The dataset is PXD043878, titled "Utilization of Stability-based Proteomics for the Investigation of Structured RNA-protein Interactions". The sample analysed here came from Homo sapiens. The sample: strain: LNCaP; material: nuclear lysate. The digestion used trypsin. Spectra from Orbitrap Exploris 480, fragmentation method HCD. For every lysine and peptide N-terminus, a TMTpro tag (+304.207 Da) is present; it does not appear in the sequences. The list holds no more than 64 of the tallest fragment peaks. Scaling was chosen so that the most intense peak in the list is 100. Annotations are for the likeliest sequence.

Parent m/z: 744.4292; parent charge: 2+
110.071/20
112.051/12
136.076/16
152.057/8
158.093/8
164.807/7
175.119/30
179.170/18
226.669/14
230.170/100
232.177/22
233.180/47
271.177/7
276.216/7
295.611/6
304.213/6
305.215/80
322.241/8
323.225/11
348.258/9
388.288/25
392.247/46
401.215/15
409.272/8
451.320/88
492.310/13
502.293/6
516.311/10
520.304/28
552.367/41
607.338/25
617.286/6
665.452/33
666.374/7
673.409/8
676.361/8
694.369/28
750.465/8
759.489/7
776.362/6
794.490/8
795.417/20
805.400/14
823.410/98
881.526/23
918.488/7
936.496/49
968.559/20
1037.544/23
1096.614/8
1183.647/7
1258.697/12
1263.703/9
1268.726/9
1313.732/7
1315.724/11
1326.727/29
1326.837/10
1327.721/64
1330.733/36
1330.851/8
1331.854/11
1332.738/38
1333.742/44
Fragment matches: 451.320 is y1; 552.367 is y2; 665.452 is y3; 794.490 is y4; 881.526 is y5; 968.559 is y6; 1096.614 is y7; 392.247 is b1; 520.304 is b2; 607.338 is b3; 694.369 is b4; 823.410 is b5; 936.496 is b6; 1037.544 is b7; 502.293 is b2-H2O; 676.361 is b4-H2O; 805.400 is b5-H2O; 918.488 is b6-H2O; 492.310 is a2; 666.374 is a4; 795.417 is a5; 305.215 is intact tag
Interpretation: SQSSELTK
Probability: 0.99
Mods: only the fixed ones; Calculated mass: 1486.8488 Da; Bond coverage: 7 of 7; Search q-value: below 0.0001; Protein match: HBS1-like protein (HBS1L, Q9Y450); Taxon: Homo sapiens; Measured neutral mass: 1486.844 Da; Order taken from the database: none